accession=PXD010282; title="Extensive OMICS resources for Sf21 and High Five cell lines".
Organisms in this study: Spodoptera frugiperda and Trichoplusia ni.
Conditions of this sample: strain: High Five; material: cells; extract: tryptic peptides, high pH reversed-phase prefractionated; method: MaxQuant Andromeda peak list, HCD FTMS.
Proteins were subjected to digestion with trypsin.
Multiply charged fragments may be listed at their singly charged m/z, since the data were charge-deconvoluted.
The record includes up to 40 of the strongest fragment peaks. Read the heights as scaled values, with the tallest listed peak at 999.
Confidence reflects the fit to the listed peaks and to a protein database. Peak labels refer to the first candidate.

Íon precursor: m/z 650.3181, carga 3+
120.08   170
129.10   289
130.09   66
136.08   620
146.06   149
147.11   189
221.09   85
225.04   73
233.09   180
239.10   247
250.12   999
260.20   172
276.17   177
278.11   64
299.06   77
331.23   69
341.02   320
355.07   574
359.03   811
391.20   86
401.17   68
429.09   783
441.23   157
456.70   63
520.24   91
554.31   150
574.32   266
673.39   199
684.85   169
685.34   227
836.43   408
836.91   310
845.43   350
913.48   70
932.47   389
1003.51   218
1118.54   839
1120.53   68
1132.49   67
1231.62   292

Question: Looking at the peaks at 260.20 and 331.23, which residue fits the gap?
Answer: Measured gap 71.03 versus residue mass 71.04: a match to alanine (A).

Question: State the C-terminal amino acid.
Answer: Lysine, i.e. K.

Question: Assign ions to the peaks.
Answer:
* 120.08 = Imm-F
* 129.10 = y1-18
* 130.09 = y1-17
* 136.08 = Imm-Y
* 147.11 = y1
* 250.12 = a2
* 260.20 = y2
* 278.11 = b2
* 331.23 = y3
* 441.23 = internal-GFVH
* 574.32 = y5
* 673.39 = y6
* 684.85 = y13^2+
* 836.43 = y16^2+
* 845.43 = y8
* 932.47 = y9
* 1003.51 = y10
* 1118.54 = y11
* 1231.62 = y12

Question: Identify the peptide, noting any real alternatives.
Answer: NYGFVHLDASGDVNEAIK (confidence 0.99)

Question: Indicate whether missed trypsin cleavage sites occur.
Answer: It has none.